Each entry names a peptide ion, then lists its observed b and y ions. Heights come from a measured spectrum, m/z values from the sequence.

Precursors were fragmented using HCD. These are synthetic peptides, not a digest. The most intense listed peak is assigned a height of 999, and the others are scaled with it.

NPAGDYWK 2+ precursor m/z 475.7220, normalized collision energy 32
147.113 639 y1
212.103 360 b2
283.140 100 b3
333.192 539 y2
418.701 999 y7++
455.188 30 b5
496.255 609 y3
611.282 160 y4
668.304 949 y5
739.341 989 y6
836.394 140 y7

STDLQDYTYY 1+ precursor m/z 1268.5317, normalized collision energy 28
182.081 20 y1
189.087 70 b2
304.114 999 b3
345.145 220 y2
417.198 669 b4
446.192 60 y3
545.257 490 b5
609.255 60 y4
660.284 759 b6
724.282 20 y5
823.347 400 b7
852.341 80 y6
924.395 370 b8
1087.458 120 b9

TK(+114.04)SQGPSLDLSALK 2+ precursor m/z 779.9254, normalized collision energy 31
147.113 150 y1
260.197 100 y2
331.234 70 y3
344.193 480 b2
418.266 170 y4
431.225 230 b3
531.350 220 y5
559.283 80 b4
616.305 70 b5
646.377 120 y6
729.402 120 y13++
759.461 50 y7
846.493 40 y8
913.474 20 b8
943.546 340 y9
1000.567 719 y10
1028.501 60 b9
1128.626 160 y11
1215.658 999 y12
1228.617 110 b11
1299.654 40 b12

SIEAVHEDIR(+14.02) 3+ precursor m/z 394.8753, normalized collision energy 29
189.135 160 y1
201.123 150 b2
302.219 390 y2
342.177 999 y5++
391.711 190 y6++
417.246 180 y3
427.230 140 y7++
491.751 260 y8++
546.288 569 y4
548.293 30 y9++
683.347 509 y5
782.416 100 y6
853.453 20 y7